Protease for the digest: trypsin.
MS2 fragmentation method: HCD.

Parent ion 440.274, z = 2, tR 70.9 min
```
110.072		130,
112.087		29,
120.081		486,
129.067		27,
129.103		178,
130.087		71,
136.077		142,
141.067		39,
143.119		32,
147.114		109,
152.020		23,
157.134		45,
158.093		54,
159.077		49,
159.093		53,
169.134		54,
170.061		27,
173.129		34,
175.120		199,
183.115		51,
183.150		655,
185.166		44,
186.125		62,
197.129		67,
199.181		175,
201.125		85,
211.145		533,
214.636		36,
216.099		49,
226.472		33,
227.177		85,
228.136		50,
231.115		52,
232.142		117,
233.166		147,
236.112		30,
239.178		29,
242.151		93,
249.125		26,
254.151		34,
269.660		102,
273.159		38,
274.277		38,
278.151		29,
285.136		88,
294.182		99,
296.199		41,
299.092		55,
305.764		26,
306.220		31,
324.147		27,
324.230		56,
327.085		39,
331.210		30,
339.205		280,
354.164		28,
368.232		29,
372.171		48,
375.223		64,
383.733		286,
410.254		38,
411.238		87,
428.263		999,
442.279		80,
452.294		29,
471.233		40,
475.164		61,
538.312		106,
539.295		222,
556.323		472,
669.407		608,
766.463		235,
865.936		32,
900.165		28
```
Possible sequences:
1) LPLQPVGR (confidence 85%)
2) IPLQPVGR (confidence 15%)
The sequence fits with Ile and with Leu.
Modified residues: none
Elemental formula: C40H70N12O10
Theoretical neutral mass: 878.5338 Da
Bonds covered: 7 of 7
Ions assigned under the best match: immonium R-NH3 (112.09); y1-NH3+ (158.09); int PV-CO (169.13); y1+ (175.12); a2+ (183.15); int PV (197.13); b2+ (211.15); y4++ (214.64); y2+ (232.14); int LQ (242.15); int PVG (254.15); b3-H2O+ (306.22); b3+ (324.23); y3+ (331.21); int PLQ (339.21); y7-NH3++ (375.22); y7++ (383.73); y4-H2O+ (410.25); y4-NH3+ (411.24); y4+ (428.26); b4+ (452.29); y5-NH3+ (539.30); y5+ (556.32); y6+ (669.41); y7+ (766.46)